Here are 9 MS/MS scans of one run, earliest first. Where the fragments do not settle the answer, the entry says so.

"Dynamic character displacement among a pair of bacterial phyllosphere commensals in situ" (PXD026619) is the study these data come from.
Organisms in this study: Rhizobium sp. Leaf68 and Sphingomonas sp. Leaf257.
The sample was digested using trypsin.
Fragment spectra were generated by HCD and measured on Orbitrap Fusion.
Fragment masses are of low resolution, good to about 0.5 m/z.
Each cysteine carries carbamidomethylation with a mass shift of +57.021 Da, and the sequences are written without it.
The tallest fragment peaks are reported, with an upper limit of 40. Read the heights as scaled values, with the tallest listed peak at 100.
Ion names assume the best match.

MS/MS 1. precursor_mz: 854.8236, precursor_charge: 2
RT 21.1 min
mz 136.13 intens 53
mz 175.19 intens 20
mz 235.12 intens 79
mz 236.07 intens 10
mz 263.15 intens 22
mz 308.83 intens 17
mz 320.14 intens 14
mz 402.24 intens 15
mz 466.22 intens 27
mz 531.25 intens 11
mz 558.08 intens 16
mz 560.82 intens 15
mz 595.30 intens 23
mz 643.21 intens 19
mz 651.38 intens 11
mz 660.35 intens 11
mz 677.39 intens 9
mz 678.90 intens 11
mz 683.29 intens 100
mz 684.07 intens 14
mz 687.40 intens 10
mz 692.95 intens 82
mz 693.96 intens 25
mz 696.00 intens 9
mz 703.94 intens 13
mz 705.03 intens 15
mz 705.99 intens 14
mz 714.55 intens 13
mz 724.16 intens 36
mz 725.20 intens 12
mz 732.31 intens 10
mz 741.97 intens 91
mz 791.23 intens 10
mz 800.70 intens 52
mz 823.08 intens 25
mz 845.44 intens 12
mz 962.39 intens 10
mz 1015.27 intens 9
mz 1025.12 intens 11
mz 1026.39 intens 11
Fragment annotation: 175.19 = y1 | 466.22 = y4 | 595.30 = y5 | 724.16 = y6 | 1026.39 = y9 | 651.38 = y11++ | 263.15 = b2 | 320.14 = b3 | 235.12 = a2 | 845.44 = parent-H2O++ | 725.20 = y6 iso1
ID: YVGSCDGNMEEGSM[+15.9949]R picked at isotope +1, probability 0.99
Elemental formula: C65H102N20O28S3 | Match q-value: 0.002

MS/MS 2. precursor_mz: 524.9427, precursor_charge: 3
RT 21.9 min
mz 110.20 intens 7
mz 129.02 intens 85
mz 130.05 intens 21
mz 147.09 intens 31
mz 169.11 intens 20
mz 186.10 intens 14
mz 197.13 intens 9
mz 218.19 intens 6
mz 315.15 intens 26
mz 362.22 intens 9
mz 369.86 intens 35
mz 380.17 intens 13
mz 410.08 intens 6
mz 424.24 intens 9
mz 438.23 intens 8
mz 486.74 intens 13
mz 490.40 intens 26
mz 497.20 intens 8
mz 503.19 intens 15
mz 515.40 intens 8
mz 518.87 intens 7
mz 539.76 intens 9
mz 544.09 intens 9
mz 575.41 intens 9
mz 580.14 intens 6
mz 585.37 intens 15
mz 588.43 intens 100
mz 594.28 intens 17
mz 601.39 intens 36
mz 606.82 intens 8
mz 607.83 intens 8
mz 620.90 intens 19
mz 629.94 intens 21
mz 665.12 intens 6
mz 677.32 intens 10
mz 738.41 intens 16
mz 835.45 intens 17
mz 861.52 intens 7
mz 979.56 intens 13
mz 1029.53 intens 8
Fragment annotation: 147.09 = y1 | 218.19 = y2 | 315.15 = y3 | 601.39 = y7 | 738.41 = y8 | 369.86 = y8++ | 979.56 = y11 | 490.40 = y11++ | 539.76 = y12++ | 588.43 = y13++ | 835.45 = b9 | 1029.53 = b11 | 515.40 = b11++ | 544.09 = b12++ | 629.94 = b14++ | 129.02 = y1-H2O | 380.17 = b4-H2O | 585.37 = b13-H2O++ | 620.90 = b14-H2O++ | 486.74 = b10++ or y16+++ | 594.28 = b6 or b13++ | 518.87 = parent-H2O+++ | 110.20 = H immonium
ID: DN[-17.0265]GKPVAGLHGGTAPAK, probability 0.70; or something unlisted, probability 0.30

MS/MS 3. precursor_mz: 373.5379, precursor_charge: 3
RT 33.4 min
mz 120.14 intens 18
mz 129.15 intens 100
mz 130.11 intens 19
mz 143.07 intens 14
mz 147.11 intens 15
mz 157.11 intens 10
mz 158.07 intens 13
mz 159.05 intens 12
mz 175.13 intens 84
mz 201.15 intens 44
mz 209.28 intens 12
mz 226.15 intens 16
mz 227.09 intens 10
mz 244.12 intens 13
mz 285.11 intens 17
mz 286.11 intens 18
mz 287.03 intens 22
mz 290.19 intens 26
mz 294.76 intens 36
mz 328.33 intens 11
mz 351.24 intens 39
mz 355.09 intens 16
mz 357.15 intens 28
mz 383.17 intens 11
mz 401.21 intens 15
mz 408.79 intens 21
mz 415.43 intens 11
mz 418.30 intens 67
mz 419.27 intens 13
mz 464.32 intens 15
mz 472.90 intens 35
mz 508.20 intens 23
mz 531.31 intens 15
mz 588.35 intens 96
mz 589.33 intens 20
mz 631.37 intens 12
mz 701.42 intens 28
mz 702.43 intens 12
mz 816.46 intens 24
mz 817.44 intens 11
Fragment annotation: 290.19 = y2 | 418.30 = y3 | 816.46 = y7 | 408.79 = y7++ | 415.43 = b7++ | 157.11 = y1-H2O | 147.11 = a1 | 175.13 = y1 or b1 | 294.76 = y5++ or b5++ | 351.24 = y6++ or b6++ | 401.21 = b3-NH3 or y3-NH3 | 472.90 = b8++ or y8++ | 531.31 = b4 or y4 | 588.35 = y5 or b5 | 701.42 = b6 or y6 | 419.27 = y3 iso1 | 817.44 = y7 iso1
ID: [+43.0058]-MKDIGIKDR, probability 0.90
Elemental formula: C46H83N15O15S | Precursor mass error: +0.4 ppm | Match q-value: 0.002

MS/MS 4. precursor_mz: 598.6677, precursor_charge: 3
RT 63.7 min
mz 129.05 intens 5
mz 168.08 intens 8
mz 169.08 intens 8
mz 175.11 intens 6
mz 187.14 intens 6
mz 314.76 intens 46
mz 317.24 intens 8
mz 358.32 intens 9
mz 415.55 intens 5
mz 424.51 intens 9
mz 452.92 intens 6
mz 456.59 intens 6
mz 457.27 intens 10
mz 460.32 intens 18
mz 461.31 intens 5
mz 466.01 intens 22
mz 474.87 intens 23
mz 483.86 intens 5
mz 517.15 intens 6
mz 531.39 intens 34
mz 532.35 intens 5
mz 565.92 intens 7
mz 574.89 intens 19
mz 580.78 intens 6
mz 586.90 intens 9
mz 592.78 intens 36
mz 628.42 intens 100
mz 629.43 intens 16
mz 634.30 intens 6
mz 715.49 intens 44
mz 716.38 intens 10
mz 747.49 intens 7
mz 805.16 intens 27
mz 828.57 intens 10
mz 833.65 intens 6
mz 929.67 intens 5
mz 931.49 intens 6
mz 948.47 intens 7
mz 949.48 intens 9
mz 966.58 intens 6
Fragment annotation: no ion series assigned
ID: not identified

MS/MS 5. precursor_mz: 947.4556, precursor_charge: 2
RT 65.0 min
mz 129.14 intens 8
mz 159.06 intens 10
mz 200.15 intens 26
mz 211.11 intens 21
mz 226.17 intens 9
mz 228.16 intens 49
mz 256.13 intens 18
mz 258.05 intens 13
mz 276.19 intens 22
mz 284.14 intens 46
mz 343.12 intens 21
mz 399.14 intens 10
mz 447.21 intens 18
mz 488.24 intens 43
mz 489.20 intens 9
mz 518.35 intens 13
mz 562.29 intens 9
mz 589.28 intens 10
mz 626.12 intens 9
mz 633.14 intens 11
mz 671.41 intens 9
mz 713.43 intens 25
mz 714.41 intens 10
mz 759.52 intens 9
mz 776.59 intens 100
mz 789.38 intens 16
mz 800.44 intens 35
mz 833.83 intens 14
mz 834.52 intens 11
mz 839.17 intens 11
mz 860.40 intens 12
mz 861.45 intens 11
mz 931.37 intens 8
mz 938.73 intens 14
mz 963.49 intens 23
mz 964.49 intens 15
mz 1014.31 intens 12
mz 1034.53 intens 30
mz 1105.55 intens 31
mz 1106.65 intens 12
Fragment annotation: 276.19 = y2 | 488.24 = y4 | 713.43 = y6 | 800.44 = y7 | 963.49 = y8 | 1034.53 = y9 | 1105.55 = y10 | 776.59 = y13++ | 833.83 = y14++ | 228.16 = b2 | 343.12 = b3 | 789.38 = b6 | 860.40 = b7 | 931.37 = b8 | 129.14 = y1-H2O | 211.11 = b2-NH3 | 200.15 = a2 | 938.73 = parent-H2O++ | 159.06 = W immonium | 489.20 = y4 iso1 | 714.41 = y6 iso1 | 964.49 = y8 iso1 | 1106.65 = y10 iso1
ID: NLDPWYAAYSPKPN[+0.9840]EK, probability 0.98
Elemental formula: C88H124N20O27 | Precursor mass error: +1.1 ppm | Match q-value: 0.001

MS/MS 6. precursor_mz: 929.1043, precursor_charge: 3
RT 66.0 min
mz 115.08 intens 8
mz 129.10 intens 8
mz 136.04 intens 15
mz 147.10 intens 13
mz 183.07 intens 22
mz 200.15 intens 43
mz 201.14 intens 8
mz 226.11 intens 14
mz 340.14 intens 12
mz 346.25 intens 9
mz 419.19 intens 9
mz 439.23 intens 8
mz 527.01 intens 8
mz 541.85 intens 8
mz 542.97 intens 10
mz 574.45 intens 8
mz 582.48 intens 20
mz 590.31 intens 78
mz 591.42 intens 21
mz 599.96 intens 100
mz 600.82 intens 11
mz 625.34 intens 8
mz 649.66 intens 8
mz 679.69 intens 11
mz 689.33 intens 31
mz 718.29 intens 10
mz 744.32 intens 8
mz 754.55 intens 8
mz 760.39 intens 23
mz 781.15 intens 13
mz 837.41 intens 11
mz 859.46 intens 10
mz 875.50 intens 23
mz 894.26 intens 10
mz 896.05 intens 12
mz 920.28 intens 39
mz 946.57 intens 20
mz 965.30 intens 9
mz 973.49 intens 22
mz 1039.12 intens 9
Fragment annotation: 147.10 = y1 | 346.25 = y3 | 574.45 = y5 | 689.33 = y6 | 760.39 = y7 | 859.46 = y8 | 973.49 = y9 | 599.96 = y11++ | 649.66 = y12++ | 965.30 = y17++ | 679.69 = b11++ | 744.32 = b12++ | 129.10 = y1-H2O | 183.07 = b2-NH3 | 200.15 = b2 or y2-H2O | 136.04 = Y immonium
ID: AQYSMQFSHYDEVPQNVADEVKAK picked at isotope +1, probability 0.98
Elemental formula: C122H182N32O41S | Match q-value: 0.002

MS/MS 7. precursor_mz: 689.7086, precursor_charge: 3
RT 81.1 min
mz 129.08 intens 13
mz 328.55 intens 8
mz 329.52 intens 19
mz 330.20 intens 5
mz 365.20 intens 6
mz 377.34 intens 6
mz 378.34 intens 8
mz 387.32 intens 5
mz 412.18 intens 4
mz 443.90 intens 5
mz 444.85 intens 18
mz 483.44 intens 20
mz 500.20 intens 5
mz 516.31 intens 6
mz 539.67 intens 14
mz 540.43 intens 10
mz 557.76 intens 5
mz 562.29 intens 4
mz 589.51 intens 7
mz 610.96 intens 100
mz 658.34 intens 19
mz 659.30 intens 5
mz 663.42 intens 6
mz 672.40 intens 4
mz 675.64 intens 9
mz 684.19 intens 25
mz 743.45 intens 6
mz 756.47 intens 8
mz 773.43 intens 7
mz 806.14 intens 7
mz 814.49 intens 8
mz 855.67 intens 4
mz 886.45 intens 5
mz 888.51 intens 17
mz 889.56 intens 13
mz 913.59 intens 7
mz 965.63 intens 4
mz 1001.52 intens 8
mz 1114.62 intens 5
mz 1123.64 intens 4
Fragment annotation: 658.34 = y5 | 329.52 = y5++ | 773.43 = y6 | 387.32 = y6++ | 886.45 = y7 | 443.90 = y7++ | 1001.52 = y8 | 1114.62 = y9 | 557.76 = y9++ | 806.14 = y14++ | 855.67 = y15++ | 330.20 = a3 | 659.30 = y5 iso1
ID: [+43.0058]-KGEVVQAVVLDIDPEKER, probability 0.35; or something unlisted, probability 0.65

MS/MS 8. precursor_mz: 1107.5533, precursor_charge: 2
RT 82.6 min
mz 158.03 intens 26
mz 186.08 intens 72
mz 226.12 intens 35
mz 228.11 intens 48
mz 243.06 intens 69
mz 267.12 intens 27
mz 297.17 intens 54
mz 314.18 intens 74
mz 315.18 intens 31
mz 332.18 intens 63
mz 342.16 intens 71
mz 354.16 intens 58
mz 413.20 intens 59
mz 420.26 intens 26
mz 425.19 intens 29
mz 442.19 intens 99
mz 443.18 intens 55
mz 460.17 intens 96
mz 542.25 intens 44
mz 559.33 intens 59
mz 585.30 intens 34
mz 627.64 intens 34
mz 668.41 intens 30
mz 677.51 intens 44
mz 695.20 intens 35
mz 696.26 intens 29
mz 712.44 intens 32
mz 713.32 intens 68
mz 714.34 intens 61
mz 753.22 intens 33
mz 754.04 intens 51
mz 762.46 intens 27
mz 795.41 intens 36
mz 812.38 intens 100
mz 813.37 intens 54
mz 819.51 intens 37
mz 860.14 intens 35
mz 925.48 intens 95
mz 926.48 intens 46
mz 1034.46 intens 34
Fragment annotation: 332.18 = y4 | 460.17 = y5 | 559.33 = y6 | 267.12 = b2 | 585.30 = b5 | 713.32 = b7 | 812.38 = b8 | 925.48 = b9 | 677.51 = b14++ | 314.18 = y4-H2O | 442.19 = y5-H2O | 420.26 = b4-H2O | 795.41 = b8-NH3 | 762.46 = b16-H2O++ | 813.37 = b8 iso1 | 926.48 = b9 iso1
ID: EHGNFGAVLSGQGVSTIVQNAGA picked at isotope +1, probability 0.99
Elemental formula: C94H149N29O33 | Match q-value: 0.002

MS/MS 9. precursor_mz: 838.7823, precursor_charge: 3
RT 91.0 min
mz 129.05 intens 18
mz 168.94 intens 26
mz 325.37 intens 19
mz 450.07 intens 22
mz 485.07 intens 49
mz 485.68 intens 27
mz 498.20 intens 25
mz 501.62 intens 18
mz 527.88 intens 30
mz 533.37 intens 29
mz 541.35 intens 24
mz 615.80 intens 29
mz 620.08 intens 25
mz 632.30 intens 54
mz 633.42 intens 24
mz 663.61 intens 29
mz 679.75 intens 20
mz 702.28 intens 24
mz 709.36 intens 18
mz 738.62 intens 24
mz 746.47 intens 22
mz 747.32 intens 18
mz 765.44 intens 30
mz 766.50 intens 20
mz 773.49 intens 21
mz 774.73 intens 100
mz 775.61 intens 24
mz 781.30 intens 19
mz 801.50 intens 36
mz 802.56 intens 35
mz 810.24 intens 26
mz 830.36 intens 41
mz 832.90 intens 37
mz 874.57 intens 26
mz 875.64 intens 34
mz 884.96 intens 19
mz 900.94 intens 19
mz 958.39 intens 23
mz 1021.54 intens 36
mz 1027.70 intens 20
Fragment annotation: 533.37 = y5 | 632.30 = y6 | 874.57 = y8 | 1021.54 = y9 | 702.28 = b6 | 801.50 = b7 | 450.07 = b8++ | 485.07 = b9++ | 884.96 = b17++ | 832.90 = parent-H2O+++ | 633.42 = y6 iso1
ID: IAHDQHVPAIAGNPAFELVATVSR picked at isotope +1, probability 0.90
Elemental formula: C112H177N33O33 | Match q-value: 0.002